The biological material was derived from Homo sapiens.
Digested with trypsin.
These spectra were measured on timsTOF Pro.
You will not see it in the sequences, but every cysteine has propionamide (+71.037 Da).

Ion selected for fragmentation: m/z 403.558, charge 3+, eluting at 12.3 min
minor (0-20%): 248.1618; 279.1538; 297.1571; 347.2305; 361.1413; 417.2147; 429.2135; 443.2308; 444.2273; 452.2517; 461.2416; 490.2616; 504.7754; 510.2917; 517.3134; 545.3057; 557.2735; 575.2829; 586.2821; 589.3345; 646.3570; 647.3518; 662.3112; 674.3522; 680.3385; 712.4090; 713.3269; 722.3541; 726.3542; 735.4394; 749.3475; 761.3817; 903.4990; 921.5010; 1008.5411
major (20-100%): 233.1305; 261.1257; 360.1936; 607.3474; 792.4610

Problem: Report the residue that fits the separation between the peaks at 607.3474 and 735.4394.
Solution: They sit 128.0920 apart, and that matches lysine (K) (residue mass 128.0950).

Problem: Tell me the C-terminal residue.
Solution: Lysine, written K.

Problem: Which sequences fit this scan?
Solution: LSSEGKPYVTK 99%

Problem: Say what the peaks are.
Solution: internal PY-CO (233.1305), y2 (248.1618), internal PY (261.1257), y3 (347.2305), internal PYV (360.1936), y8-H2O^2 (452.2517), internal PYVT (461.2416), y9^2 (504.7754), y4 (510.2917), y5-H2O (589.3345), y5 (607.3474), y6 (735.4394), y7 (792.4610), y8-H2O (903.4990), y8 (921.5010), y9 (1008.5411)

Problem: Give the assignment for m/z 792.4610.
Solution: Ion: y7. m/z: 792.4610. Corresponds to the last 7 residues (GKPYVTK), charge 1+.

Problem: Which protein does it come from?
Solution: Spectrin alpha chain, non-erythrocytic 1 (SPTAN1, Q13813), residues 2416 to 2426.

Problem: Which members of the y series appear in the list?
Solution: y2, y3, y4, y5, y6, y7, y8 and y9.